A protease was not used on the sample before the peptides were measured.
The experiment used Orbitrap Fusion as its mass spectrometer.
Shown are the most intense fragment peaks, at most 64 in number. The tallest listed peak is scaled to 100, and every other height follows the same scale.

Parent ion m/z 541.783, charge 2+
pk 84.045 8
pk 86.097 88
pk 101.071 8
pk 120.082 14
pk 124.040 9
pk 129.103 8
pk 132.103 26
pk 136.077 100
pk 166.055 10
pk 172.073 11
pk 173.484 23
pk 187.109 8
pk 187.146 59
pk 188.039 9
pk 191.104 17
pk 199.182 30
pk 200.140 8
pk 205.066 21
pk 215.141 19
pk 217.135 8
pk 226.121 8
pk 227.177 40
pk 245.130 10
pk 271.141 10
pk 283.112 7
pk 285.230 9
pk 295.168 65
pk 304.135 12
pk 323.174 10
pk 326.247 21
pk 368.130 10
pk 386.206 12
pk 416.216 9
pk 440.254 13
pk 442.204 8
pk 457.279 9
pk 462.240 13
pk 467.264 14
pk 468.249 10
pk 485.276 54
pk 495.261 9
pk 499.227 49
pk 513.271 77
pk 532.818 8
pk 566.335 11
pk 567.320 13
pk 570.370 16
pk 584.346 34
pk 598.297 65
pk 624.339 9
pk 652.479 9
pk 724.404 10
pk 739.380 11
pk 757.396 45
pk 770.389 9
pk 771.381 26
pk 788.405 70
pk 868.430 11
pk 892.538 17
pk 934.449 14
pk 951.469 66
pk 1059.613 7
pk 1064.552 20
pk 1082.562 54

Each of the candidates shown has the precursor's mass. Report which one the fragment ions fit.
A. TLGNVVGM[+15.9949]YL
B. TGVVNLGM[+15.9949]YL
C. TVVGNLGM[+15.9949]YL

A
Count of matched b and y ions: 12 for A, 7 for B and 7 for C.

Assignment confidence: 0.99
Peak labels: 86.097: L/I immonium | 132.103: y1 | 136.077: Y immonium | 172.073: internal GN | 187.146: a2 | 205.066: internal GM[+15.9949] | 215.141: b2 | 271.141: internal GNV | 295.168: y2 | 304.135: internal VGM[+15.9949] | 368.130: internal GM[+15.9949]Y | 386.206: b4 | 442.204: y3 | 457.279: a5 | 467.264: b5-H2O | 468.249: b5-NH3 | 485.276: b5 | 499.227: y4 | 566.335: b6-H2O | 567.320: b6-NH3 | 584.346: b6 | 598.297: y5 | 624.339: b7-NH3 | 724.404: b8-CH4SO | 770.389: b8-H2O | 771.381: b8-NH3 | 788.405: b8 | 868.430: y8 | 934.449: b9-NH3 | 951.469: b9 | 1082.562: precursor
Probably mixed in: ILVPFPPQTA (2+, m/z 541.82): 191.104: y2 | 227.177: b2 | 326.247: b3 | 416.216: y4 | 513.271: y5 | 570.370: b5 | 757.396: y7 | 892.538: b8